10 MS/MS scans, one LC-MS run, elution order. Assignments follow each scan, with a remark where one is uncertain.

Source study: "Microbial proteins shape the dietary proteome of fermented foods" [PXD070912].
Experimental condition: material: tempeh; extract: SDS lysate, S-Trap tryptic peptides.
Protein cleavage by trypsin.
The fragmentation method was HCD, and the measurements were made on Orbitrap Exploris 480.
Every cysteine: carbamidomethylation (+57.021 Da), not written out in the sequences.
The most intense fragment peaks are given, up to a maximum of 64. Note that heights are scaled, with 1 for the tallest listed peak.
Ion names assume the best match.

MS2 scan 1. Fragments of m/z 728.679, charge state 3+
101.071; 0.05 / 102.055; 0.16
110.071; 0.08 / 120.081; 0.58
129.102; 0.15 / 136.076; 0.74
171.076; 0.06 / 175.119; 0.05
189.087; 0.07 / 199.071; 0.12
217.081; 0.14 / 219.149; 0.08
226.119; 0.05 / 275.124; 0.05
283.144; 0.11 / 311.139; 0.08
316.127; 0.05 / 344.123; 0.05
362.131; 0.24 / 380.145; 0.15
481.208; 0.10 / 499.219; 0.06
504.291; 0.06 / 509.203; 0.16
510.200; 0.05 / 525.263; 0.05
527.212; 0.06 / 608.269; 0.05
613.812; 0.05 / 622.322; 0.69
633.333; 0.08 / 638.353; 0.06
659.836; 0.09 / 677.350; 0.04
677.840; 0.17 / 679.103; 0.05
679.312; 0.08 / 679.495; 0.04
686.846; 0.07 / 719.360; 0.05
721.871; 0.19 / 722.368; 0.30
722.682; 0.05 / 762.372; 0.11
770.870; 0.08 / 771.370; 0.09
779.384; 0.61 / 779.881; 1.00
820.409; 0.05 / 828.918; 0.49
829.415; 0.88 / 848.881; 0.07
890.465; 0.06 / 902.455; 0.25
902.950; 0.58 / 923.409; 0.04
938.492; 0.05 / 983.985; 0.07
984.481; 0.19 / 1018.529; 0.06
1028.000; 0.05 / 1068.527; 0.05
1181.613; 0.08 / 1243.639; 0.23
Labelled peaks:
mz,ion
175.119,y1+
504.291,y5+
633.333,y6+
762.372,y7+
890.465,y8+
1018.529,y9+
1243.639,y11+
622.322,y11++
686.846,y12++
722.368,y13++
779.881,y14++
829.415,y15++
902.950,y16++
984.481,y17++
1028.000,y18++
217.081,b2+
380.145,b3+
527.212,b4+
613.812,y11-NH3++
677.840,y12-H2O++
770.870,y14-H2O++
771.370,y14-NH3++
820.409,y15-H2O++
199.071,b2-H2O+
362.131,b3-H2O+
509.203,b4-H2O+
608.269,b5-H2O+
102.055,a1+
189.087,a2+
499.219,a4+
722.682,prec-H2O+++
226.119,int(PQ)
283.144,int(YF-CO)
311.139,int(YF)
101.071,immonium Q
120.081,immonium F
136.076,immonium Y
Leading candidate: ESYFVDAQ(deam)PQQKEEGSKGR (prob. 0.95)
Modifications: deamidation on Q8 | Matched intensity: 72% | Neutral mass: 2183.015 Da

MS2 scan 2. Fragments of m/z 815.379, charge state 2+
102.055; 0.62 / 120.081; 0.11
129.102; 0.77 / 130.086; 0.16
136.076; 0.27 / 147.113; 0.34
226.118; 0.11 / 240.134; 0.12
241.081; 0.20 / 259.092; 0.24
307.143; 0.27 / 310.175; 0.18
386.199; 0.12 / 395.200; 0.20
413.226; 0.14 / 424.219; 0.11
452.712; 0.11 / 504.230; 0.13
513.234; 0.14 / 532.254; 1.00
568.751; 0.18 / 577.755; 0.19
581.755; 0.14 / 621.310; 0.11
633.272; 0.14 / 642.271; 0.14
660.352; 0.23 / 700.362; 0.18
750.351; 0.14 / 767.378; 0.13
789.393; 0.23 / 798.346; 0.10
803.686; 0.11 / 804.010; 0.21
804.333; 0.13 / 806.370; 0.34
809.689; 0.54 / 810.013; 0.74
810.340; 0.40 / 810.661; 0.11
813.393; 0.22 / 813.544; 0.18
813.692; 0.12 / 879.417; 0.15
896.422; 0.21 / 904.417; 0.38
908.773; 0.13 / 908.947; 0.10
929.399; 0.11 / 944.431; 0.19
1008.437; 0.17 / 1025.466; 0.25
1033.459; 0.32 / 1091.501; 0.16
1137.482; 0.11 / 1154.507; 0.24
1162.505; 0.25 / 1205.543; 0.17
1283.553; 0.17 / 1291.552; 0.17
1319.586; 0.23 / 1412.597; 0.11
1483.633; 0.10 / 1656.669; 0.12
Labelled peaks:
mz,ion
147.113,y1+
310.175,y2+
424.219,y3+
929.399,y7+
700.362,b6+
944.431,b8+
1091.501,b9+
1205.543,b10+
1319.586,b11+
129.102,y1-H2O+
130.086,y1-NH3+
806.370,prec-NH3++
102.055,immonium E
120.081,immonium F
136.076,immonium Y
Leading candidate: IERVSDDEFNNYK selected as M+1 (prob. 0.50) or LERVSDDEFNNYK selected as M+1 (prob. 0.50)
The sequence fits with Ile and with Leu.
Neutral mass: 1628.743 Da (M+1 peak)

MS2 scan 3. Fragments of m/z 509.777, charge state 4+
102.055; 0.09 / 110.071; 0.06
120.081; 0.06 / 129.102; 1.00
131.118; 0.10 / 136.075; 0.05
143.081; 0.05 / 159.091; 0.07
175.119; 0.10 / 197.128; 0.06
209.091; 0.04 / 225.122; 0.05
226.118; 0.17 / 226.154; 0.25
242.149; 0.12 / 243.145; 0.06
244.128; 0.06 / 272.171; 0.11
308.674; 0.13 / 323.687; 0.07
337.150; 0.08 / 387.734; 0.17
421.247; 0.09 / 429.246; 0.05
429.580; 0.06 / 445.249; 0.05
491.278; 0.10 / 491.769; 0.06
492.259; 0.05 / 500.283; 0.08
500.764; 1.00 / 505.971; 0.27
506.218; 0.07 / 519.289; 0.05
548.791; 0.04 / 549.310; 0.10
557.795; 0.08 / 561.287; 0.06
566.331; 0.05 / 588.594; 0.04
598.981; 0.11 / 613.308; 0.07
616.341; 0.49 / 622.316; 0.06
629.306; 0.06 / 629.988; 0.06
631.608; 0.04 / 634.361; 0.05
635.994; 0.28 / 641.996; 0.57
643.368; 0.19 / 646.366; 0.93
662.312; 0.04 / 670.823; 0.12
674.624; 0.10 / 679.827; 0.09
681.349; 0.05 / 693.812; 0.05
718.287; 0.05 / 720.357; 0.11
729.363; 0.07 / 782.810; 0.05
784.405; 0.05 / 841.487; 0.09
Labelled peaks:
mz,ion
175.119,y1+
519.289,y5+
616.341,y6+
308.674,y6++
841.487,y8+
421.247,y8++
500.283,y10++
548.791,y11++
613.308,y12++
670.823,y13++
720.357,y14++
784.405,y15++
561.287,y16+++
598.981,y17+++
242.149,b2+
491.278,y10-H2O++
491.769,y10-NH3++
662.312,y13-NH3++
225.122,b2-NH3+
102.055,immonium E
Leading candidate: LQLNKVDEN(-nh3)GTPKPSSLGR (prob. 0.70)
Neutral mass: 2035.079 Da

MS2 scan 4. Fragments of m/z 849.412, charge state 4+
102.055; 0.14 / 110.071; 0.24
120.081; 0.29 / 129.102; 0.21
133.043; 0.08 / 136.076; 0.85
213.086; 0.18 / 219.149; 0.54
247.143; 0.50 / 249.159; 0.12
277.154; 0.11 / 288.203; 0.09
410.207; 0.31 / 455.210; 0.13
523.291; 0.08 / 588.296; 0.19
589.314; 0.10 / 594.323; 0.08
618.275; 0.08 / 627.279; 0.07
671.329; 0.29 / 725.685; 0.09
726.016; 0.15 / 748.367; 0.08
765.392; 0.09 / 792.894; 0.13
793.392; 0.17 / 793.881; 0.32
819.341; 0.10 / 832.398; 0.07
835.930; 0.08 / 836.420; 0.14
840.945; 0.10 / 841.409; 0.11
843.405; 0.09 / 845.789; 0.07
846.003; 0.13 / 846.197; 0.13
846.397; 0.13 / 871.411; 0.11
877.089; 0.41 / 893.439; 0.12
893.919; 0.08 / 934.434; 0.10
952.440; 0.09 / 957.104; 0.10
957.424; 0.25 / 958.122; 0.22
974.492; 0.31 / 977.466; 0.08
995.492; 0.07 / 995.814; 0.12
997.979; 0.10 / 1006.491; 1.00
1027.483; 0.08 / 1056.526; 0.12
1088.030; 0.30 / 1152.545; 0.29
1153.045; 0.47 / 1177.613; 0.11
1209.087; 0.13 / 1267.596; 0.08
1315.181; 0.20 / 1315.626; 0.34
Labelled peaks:
mz,ion
893.439,y15++
1006.491,y17++
671.329,y17+++
1088.030,y18++
725.685,y18+++
1152.545,y19++
1209.087,y20++
877.089,y22+++
995.492,y26+++
247.143,b2+
410.207,b3+
523.291,b4+
594.323,b5+
765.392,b7+
977.466,b9+
129.102,y1-H2O+
974.492,y17-CH4SO++
997.979,y17-NH3++
748.367,b7-NH3+
219.149,a2+
213.086,int(PD)
249.159,int(YL-CO)
277.154,int(YL)
455.210,int(PDIE)
618.275,int(PDIEY)
102.055,immonium E
110.071,immonium H
120.081,immonium F
136.076,immonium Y
726.016,y18+++ M+1
1153.045,y19++ M+1
Leading candidate: VFYLAGNPDIEYPETM(ox)QQQQQQKSHGGRK selected as M+1 (prob. 0.85)
Modifications: oxidation on M16 | Matched intensity: 65% | Neutral mass: 3393.619 Da (M+1 peak)

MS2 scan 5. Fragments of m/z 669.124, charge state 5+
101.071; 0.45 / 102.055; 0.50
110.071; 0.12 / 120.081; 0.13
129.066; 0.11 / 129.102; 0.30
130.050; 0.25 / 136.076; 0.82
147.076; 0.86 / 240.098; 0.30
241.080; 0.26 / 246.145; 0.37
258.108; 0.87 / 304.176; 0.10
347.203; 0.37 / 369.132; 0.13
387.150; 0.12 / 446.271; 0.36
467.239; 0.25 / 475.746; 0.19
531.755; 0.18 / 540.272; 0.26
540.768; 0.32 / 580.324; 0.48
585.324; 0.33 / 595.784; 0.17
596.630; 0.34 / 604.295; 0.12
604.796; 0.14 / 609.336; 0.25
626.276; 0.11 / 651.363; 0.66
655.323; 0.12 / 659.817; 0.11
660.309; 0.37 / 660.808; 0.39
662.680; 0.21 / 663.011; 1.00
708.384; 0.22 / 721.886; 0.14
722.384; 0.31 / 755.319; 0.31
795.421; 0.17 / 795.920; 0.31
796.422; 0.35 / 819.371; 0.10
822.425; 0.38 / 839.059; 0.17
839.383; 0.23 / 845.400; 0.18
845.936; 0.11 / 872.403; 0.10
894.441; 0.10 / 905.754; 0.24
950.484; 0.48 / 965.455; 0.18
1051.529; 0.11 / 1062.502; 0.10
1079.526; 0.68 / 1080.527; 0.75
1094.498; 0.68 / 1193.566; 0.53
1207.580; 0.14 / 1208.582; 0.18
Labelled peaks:
mz,ion
347.203,y3+
446.271,y4+
609.336,y5+
950.484,y9-NH3+
475.746,y9-NH3++
845.400,y16-NH3++
101.071,immonium Q
102.055,immonium E
110.071,immonium H
136.076,immonium Y
Leading candidate: KVDEYGNVEKQTDEYGN(deam)PVHAASVTYVATR (prob. 0.20) or KVDEYGN(deam)VEKQTDEYGNPVHAASVTYVATR (prob. 0.15) or KVDEYGNVEKQ(deam)TDEYGNPVHAASVTYVATR (prob. 0.05) or KVDEYGNVEKQTDEYGNPVHAASVTYVATR selected as M+1 (prob. 0.05)
Neutral mass: 3340.584 Da

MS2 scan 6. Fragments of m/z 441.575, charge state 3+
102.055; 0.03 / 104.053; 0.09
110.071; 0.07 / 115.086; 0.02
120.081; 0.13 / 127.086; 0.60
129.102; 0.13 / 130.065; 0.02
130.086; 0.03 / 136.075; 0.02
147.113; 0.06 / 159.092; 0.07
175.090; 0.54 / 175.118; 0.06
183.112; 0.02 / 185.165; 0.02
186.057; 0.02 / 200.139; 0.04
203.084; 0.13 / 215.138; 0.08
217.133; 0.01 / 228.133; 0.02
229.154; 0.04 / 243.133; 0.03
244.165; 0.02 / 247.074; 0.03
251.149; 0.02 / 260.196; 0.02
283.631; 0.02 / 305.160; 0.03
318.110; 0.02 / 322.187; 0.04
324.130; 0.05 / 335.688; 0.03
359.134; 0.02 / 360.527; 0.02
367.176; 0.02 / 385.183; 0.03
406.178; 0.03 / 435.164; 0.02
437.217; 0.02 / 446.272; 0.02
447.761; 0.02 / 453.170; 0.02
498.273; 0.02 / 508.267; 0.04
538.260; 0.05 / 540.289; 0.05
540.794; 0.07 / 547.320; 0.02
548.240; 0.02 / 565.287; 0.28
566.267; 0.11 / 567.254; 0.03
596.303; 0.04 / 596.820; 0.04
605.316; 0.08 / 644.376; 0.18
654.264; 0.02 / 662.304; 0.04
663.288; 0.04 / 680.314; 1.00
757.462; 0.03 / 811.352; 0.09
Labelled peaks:
mz,ion
147.113,y1+
260.196,y2+
446.272,y3+
547.320,y4+
644.376,y5+
757.462,y6+
447.761,y7++
540.794,y9++
605.316,y10++
243.133,b2+
283.631,b5++
129.102,y1-H2O+
130.086,y1-NH3+
596.303,y10-H2O++
548.240,b5-H2O+
215.138,a2+
102.055,immonium E
110.071,immonium H
159.092,immonium W
Leading candidate: LEADHIPTWLK (prob. 0.99)
Modifications: none | Matched intensity: 20% | Neutral mass: 1321.703 Da | Specificity: one end was not made by the enzyme

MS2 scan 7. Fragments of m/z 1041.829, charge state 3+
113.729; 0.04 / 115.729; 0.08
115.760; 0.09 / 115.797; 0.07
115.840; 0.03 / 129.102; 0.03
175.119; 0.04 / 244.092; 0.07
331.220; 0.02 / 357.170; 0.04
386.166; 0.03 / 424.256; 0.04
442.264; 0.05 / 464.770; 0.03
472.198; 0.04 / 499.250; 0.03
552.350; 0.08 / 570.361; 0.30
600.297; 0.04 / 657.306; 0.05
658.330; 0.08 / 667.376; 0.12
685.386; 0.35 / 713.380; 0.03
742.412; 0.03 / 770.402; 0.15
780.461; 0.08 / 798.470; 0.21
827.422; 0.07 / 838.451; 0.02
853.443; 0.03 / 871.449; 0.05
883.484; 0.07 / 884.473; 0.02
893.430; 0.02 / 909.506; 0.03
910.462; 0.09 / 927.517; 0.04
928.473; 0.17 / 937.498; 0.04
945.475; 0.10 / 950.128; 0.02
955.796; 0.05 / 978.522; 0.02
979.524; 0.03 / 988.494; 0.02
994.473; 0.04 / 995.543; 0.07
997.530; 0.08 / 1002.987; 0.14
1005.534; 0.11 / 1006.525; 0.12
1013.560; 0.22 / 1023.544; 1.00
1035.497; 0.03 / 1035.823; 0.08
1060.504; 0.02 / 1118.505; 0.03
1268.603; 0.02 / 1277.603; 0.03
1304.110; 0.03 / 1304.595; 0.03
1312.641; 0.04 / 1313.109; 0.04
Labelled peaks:
mz,ion
175.119,y1+
331.220,y2+
464.770,y8++
658.330,y11++
945.475,y16++
1002.987,y17++
1060.504,y18++
955.796,y25+++
386.166,b4+
499.250,b5+
1118.505,b11+
994.473,y17-NH3++
1304.110,y23-NH3++
1035.497,prec-H2O+++
1035.823,prec-NH3+++
Leading candidate: AADQIAGQTFN(deam)DVGRFDEEEGVVNVERR selected as M+1 (prob. 0.65) or AADQIAGQ(deam)TFN(deam)DVGRFDEEEGVVNVERR (prob. 0.20)
Either deamidation, or the instrument picked a heavier isotope.
Neutral mass: 3122.465 Da (M+1 peak)

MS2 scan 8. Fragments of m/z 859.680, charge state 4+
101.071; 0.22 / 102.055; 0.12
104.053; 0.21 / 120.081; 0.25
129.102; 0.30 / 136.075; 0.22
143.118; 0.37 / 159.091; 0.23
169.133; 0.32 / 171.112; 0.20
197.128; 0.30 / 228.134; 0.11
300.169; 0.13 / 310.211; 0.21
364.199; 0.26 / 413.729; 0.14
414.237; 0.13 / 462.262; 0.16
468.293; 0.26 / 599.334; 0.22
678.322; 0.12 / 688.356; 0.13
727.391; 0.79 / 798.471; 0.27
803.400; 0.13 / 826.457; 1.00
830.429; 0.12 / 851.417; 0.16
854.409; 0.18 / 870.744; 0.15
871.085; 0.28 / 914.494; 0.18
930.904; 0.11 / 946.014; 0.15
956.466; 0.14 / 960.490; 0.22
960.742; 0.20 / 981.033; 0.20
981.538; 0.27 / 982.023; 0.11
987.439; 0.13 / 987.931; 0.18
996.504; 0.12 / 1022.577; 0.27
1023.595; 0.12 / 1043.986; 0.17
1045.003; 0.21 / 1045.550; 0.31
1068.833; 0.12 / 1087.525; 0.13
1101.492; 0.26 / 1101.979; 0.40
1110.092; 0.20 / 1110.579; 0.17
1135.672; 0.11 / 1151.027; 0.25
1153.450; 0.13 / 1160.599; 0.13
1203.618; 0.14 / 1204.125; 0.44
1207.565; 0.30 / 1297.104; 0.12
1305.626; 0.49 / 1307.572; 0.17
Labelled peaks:
mz,ion
1153.450,y9+
987.439,y16++
1043.986,y17++
1101.492,y18++
1151.027,y19++
1207.565,y20++
1305.626,y22++
870.744,y22+++
468.293,b4+
599.334,b5+
300.169,b5++
727.391,b6+
364.199,b6++
826.457,b7+
413.729,b7++
462.262,b8++
1022.577,b9+
1135.672,b10+
129.102,y1-H2O+
1297.104,y22-NH3++
798.471,a7+
169.133,int(VP-CO)
197.128,int(VP)
228.134,int(QV)
310.211,int(PVL)
101.071,immonium Q
102.055,immonium E
104.053,immonium M
136.075,immonium Y
159.091,immonium W
871.085,y22+++ M+1
Leading candidate: RTPLMQVPVLVDLNGNHLWVN(deam)CEQHYSSK (prob. 0.35) or RTPLMQVPVLVDLN(deam)GNHLWVNCEQHYSSK (prob. 0.25) or RTPLMQVPVLVDLNGNHLWVNCEQ(deam)HYSSK (prob. 0.15)
The site of the modification is ambiguous.
Neutral mass: 3434.691 Da

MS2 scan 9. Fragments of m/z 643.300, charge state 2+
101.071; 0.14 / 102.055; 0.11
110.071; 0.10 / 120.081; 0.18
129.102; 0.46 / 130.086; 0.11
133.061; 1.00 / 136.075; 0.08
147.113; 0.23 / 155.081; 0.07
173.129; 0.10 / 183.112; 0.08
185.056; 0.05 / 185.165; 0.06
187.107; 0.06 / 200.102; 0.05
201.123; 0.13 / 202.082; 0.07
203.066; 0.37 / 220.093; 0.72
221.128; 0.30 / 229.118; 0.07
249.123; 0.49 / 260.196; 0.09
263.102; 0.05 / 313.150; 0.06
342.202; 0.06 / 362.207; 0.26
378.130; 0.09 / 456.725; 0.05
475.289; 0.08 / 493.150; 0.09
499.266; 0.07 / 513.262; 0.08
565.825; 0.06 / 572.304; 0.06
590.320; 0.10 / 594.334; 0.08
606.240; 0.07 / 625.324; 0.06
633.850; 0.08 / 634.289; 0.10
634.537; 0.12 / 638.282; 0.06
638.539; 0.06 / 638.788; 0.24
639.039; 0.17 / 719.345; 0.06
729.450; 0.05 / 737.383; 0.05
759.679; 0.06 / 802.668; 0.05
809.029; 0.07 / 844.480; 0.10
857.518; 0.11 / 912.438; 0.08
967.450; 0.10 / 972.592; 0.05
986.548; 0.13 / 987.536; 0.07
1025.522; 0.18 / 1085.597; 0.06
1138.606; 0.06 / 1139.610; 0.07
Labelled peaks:
mz,ion
133.061,y1+
220.093,y2+
249.123,b2+
362.207,b3+
475.289,b4+
590.320,b5+
737.383,b6+
967.450,b8+
202.082,y2-H2O+
203.066,y2-NH3+
572.304,b5-H2O+
221.128,a2+
634.289,prec-H2O++
187.107,int(VS)
201.123,int(LD-CO)
229.118,int(LD)
263.102,int(DF)
342.202,int(ILD)
378.130,int(DFD)
120.081,immonium F
Leading candidate: TFILDFDDVSN (prob. 0.99)
Modifications: none | Matched intensity: 50% | Neutral mass: 1284.585 Da | Specificity: one end was not made by the enzyme

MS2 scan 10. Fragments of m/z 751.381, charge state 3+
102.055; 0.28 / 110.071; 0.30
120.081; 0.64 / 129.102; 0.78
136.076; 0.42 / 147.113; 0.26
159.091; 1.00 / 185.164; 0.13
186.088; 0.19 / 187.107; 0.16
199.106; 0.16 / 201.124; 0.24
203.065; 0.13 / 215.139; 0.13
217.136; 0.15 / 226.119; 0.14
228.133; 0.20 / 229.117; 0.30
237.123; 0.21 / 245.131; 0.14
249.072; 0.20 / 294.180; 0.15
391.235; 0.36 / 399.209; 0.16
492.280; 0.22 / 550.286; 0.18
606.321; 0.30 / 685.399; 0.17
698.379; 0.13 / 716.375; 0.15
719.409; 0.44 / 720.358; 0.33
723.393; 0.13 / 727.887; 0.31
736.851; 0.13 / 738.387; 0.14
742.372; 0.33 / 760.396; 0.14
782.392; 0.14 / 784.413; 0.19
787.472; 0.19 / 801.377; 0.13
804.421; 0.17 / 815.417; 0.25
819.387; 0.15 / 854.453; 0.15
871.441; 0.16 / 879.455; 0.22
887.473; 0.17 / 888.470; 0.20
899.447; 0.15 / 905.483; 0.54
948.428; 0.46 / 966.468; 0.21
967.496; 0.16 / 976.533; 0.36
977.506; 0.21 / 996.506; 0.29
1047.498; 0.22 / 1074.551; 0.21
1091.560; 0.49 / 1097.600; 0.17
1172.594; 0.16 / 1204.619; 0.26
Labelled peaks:
mz,ion
147.113,y1+
294.180,y2+
391.235,y3+
492.280,y4+
606.321,y5+
719.409,y6+
905.483,y7+
976.533,y8+
1091.560,y9+
1204.619,y10+
819.387,b8+
948.428,b9+
1047.498,b10+
129.102,y1-H2O+
887.473,y7-H2O+
888.470,y7-NH3+
801.377,b8-H2O+
237.123,a2+
199.106,int(TP)
201.124,int(VE-CO)
228.133,int(LN)
229.117,int(VE)
102.055,immonium E
120.081,immonium F
136.076,immonium Y
159.091,immonium W
Leading candidate: YTSPEAAVEVLDAWLNTPFK selected as M+1 (prob. 0.99)
Modifications: none | Matched intensity: 56% | Neutral mass: 2251.121 Da (M+1 peak)